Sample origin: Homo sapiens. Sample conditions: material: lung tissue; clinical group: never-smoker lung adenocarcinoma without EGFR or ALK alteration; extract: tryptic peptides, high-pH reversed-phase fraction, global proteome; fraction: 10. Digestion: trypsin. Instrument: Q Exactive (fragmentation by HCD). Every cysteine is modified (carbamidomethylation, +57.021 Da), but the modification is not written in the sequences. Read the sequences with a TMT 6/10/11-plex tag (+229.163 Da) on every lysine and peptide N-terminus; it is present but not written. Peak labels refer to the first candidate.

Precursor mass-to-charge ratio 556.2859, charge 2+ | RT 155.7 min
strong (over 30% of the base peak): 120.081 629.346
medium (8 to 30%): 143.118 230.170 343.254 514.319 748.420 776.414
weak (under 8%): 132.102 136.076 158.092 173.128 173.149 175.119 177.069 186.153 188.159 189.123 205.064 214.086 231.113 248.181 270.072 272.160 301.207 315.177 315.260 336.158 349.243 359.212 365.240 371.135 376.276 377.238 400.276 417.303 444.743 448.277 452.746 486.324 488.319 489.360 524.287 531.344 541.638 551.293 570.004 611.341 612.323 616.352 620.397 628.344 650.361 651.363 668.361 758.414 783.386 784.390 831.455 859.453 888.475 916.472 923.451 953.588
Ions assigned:
- b4, 629.35
- immonium F, 120.08
- b5, 776.41
- tag ion, 230.17
- a5, 748.42
- b3, 514.32
- b1, 343.25
- y2, 189.12
- internal M(+15.99)G, 205.06
- y1, 132.10
- y3-CH4SO, 272.16
- b2, 400.28
- a1, 315.26
- precursor-CH4SO++, 524.29
- b4-H2O, 611.34
- b6-CH4SO, 859.45
- a3, 486.32
- y3, 336.16
- b4-NH3, 612.32
- internal M(+15.99)G-CO, 177.07
- b7-CH4SO, 916.47
- b6, 923.45
Leading candidate: LGNDFM(+15.99)GI
Posterior probability: 0.99
Next best: nothing close
PTMs: oxidation on M6
Precursor error: -0.9 ppm
Intensity explained: 71%
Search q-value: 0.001
Protein match: Glyoxalase domain-containing protein 4 (GLOD4, Q9HC38)
Protein's organism: Homo sapiens
Measured neutral mass: 1110.557 Da
Cleavage: one end was not made by the enzyme